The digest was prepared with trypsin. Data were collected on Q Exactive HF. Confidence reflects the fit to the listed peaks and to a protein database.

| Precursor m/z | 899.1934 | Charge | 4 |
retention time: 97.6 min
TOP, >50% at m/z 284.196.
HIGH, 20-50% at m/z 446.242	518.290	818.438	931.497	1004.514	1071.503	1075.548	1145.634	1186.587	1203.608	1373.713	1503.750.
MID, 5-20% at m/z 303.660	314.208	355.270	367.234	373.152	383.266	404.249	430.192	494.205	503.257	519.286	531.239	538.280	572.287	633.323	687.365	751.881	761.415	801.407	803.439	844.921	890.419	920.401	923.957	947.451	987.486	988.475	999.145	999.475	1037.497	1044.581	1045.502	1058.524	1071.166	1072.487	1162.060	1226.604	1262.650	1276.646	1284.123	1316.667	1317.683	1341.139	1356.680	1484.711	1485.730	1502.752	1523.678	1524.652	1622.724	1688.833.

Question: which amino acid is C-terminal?
Lysine, written K.

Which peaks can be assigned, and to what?
- y4, 404.249
- y5 +N, 518.290
- y6 +D, 633.323
- y7 +K, 761.415
- y8 +G, 818.438
- y9 +W, 1004.514
- y10 +A, 1075.548
- y10^2, 538.280
- y11 +Q, 1203.608
- y13 +GL, 1373.713
- y13^2, 687.365
- y14 +E, 1502.752
- y14^2, 751.881
- y15 +W, 1688.833
- y15^2, 844.921
- y17^2 +SA, 923.957
- y21^2, 1162.060
- y24^2 +DDK, 1341.139
- y28^3, 999.145
- y30^3 +TD, 1071.166
- b3 +VAI, 284.196
- b4 +V, 383.266
- y8-NH3, 801.407
- y9-NH3, 987.486
- y10-NH3, 1058.524
- y11-NH3, 1186.587
- y13-NH3, 1356.680
- y14-NH3, 1485.730
- a4, 355.270
- int. IVT, 314.208
- int. WEG, 373.152
- y28^3 iso1, 999.475
- y30^3 iso1, 1071.503
- y14 iso1, 1503.750

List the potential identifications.
VAIVTDTGGVDDKSFNQSAWEGLQAWGKDNGLSK, very strong, 99%

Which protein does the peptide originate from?
BMP family protein (lpp, Q4U3W7), residues 38 to 71.

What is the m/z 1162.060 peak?
The annotation at m/z 1162.060 is y21^2, which stands for the last 21 residues (SFNQSAWEGLQAWGKDNGLSK), charge 2+.

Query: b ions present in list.
b3 and b4.

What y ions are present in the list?
y4, y5, y6, y7, y8, y9, y10, y11, y13, y14, y15, y17, y21, y24, y28 and y30.